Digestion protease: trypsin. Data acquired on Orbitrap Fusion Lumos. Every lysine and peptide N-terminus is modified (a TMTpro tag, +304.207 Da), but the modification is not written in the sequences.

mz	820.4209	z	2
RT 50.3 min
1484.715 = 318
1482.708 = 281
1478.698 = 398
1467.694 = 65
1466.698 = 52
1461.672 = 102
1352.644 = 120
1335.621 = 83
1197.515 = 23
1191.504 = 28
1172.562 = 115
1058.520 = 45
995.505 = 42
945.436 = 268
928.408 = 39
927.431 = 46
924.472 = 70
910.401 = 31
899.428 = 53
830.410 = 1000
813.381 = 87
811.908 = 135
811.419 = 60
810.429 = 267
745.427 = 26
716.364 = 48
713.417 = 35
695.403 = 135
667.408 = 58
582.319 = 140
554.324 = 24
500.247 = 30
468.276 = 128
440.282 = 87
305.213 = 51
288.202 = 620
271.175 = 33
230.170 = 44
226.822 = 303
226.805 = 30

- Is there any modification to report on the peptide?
  Yes, it has deamidation on N4.

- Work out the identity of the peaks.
  288.202 (y2), 716.364 (y6), 830.410 (y7), 945.436 (y8), 1058.520 (y9), 1172.562 (y10), 468.276 (b1), 582.319 (b2), 695.403 (b3), 810.429 (b4), 924.472 (b5), 995.505 (b6), 1352.644 (b9), 271.175 (y2-NH3), 500.247 (y4-NH3), 813.381 (y7-NH3), 927.431 (y8-H2O), 928.408 (y8-NH3), 1335.621 (b9-NH3), 440.282 (a1), 554.324 (a2), 667.408 (a3), 811.419 (prec-H2O 2+), 811.908 (prec-NH3 2+), 305.213 (whole tag)

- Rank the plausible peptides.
    YNLN[+0.9840]NAQNDLR (0.99)